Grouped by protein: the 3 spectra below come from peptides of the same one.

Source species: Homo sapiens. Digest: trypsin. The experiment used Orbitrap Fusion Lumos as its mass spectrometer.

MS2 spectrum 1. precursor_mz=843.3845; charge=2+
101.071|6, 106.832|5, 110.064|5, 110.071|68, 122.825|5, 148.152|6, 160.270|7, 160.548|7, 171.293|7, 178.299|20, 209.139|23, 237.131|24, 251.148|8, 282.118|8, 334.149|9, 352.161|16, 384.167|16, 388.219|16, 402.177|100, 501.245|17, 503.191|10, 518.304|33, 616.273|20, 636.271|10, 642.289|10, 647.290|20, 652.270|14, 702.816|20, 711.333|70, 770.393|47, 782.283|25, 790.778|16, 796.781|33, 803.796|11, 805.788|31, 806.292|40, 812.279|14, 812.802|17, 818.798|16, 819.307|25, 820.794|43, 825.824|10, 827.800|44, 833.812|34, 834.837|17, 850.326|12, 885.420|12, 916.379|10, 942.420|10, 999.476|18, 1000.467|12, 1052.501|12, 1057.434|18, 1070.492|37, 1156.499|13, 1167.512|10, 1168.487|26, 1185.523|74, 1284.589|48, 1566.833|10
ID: TYHVDANDHDQSRK [near certain]
Peaks accounted for: b3+ (402.177), y10+ (1185.523), y12++ (711.333), imm(H) (110.071), y11+ (1284.589), y6+ (770.393), y9+ (1070.492), y4+ (518.304), y12-NH3++ (702.816), b5+ (616.273), y8+ (999.476), b4+ (501.245), internal-HVD (352.161), b3-H2O+ (384.167), y9-H2O+ (1052.501), y7+ (885.420), b8+ (916.379), y10-H2O+ (1167.512), imm(Q) (101.071)

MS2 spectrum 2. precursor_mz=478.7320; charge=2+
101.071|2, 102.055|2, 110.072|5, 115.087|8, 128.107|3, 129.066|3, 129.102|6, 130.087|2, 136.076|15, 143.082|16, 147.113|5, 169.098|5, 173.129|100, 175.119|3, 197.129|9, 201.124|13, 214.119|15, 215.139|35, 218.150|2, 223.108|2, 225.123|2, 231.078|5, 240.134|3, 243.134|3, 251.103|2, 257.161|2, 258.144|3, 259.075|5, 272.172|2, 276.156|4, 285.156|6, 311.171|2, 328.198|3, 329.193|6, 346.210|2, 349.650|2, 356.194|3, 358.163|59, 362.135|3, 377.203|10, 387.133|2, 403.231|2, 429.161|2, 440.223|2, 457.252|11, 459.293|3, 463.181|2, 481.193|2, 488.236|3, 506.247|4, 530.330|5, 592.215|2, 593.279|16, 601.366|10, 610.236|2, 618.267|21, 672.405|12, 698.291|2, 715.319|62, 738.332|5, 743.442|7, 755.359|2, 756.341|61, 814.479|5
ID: SIYSQ[+0.9840]TEK [near certain]
Peaks accounted for: a2+ (173.129), y6+ (756.341), y5+ (593.279), imm(Y) (136.076), b2+ (201.124), y3+ (377.203), y1-H2O+ (129.102), y1+ (147.113), y6-H2O+ (738.332), y2+ (276.156), y4+ (506.247), y2-H2O+ (258.144), y4-H2O+ (488.236), y1-NH3+ (130.087), imm(E) (102.055), internal-YSQ[+0.9840]T (481.193)

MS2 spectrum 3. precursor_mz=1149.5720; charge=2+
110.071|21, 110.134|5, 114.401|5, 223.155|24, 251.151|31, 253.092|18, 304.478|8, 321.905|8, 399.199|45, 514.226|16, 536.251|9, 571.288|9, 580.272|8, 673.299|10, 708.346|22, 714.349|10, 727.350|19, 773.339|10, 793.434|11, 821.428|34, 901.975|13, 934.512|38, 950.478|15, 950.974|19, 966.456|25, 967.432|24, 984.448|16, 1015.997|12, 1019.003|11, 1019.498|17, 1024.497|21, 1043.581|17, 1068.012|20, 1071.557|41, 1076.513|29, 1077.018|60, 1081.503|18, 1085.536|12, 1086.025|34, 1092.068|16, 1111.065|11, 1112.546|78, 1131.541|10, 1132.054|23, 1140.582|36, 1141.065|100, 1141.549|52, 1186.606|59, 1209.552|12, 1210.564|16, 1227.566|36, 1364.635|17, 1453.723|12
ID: HLGGSQQLLHN[+0.9840]KQEGRDHDK [near certain]
Peaks accounted for: p-NH3++ (1141.065), y9+ (1112.546), b19++ M+1 (1077.018), b11+ (1186.606), y3+ (399.199), b10+ (1071.557), b9+ (934.512), y10+ (1227.566), p-H2O++ (1140.582), b8+ (821.428), b2+ (251.151), b19++ (1076.513), a2+ (223.155), y8-NH3+ (967.432), b7+ (708.346), y18++ (1024.497), imm(H) (110.071), b19-NH3++ (1068.012), b17++ M+1 (950.974), y6+ (727.350), internal-HN[+0.9840] (253.092), a10+ (1043.581), y11+ (1364.635), b18++ M+1 (1019.498), y10-NH3+ (1210.564), y4+ (514.226), y8+ (984.448), b17++ (950.478), y10-H2O+ (1209.552), y18-NH3++ (1015.997), a8+ (793.434), b18++ (1019.003)

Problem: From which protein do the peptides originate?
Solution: Semenogelin-1 (SEMG1, P04279).

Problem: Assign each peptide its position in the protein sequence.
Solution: TYHVDANDHDQSRK (68-81), HLGGSQQLLHNKQEGRDHDK (99-118), SIYSQTEK (373-380).

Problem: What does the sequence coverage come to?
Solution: 42 of 462 amino acid residues (9%).